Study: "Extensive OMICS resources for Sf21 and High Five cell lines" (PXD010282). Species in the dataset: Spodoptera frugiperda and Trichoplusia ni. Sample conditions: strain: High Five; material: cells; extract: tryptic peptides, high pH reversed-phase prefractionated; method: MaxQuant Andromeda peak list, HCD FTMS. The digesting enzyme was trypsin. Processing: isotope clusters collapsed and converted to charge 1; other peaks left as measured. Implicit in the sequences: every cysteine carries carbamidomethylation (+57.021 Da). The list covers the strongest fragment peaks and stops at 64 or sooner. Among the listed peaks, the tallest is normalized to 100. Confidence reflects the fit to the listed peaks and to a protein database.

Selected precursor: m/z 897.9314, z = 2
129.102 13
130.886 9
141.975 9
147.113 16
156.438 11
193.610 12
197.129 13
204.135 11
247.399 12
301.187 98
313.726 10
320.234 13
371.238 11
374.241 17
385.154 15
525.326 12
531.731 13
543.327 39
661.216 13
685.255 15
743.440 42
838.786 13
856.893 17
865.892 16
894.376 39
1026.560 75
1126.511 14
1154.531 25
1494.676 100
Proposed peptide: RVCSFEDIFPAGDPGK
Match confidence: 90%
PTMs: only the fixed ones
Formula: C79H119N21O25S
Explained intensity: 43%
Cleavages seen: 5 of 15
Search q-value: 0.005
From protein: Myosin heavy chain 95F isoform X1 (LOC113500466, A0A7E5W9C5)
Residues: 42-57
Taxon: Trichoplusia ni
Fragment assignments: 147.113 is y1 | 204.135 is y2 | 301.187 is y3 | 894.376 is b7 | 1154.531 is b9 | 1494.676 is b13 | 129.102 is y1-H2O